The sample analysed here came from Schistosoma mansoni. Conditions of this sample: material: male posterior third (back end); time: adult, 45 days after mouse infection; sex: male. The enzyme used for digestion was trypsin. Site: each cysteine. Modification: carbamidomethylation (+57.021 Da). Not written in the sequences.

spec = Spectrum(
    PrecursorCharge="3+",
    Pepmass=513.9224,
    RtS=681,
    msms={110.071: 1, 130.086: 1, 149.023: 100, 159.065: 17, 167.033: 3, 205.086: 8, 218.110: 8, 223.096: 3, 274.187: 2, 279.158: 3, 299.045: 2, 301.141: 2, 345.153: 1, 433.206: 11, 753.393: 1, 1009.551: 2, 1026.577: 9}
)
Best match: TTQDNTAHRPPSSK (60%)
Measured neutral mass: 1538.745 Da
Identified fragments: 110.071 (Imm-H), 130.086 (y1-NH3)